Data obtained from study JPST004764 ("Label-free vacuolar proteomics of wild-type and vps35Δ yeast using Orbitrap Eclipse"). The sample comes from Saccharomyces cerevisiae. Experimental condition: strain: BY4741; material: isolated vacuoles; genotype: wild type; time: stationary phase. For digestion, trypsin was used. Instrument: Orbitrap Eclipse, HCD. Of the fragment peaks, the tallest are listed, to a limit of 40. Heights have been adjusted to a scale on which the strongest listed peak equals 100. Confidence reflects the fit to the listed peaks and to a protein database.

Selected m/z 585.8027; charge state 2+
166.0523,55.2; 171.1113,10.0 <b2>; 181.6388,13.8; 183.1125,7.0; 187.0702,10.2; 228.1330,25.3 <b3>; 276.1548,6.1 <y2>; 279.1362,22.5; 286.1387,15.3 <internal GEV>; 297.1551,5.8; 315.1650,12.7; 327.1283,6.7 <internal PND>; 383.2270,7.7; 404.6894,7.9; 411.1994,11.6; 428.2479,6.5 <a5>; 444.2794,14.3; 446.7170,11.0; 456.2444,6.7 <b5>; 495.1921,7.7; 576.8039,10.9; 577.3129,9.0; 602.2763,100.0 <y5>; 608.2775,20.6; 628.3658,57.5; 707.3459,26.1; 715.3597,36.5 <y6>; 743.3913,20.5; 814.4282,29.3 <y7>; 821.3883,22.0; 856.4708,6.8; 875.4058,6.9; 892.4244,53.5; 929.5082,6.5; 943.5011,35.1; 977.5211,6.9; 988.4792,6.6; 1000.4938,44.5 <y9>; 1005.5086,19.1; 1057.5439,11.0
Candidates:
* GIGEVIPNDEK, very high
PTMs: none; Molecular formula: C50H83N13O19; Intensity explained: 36%; Backbone bonds with an ion: 6 of 10; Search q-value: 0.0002; Source protein: Iron transport multicopper oxidase FET5 (FET5, P43561); Taxon: Saccharomyces cerevisiae; Peptide ends: one end was not made by the enzyme; Stretches of unproven order: G1-I2, P7-D9, E10-K11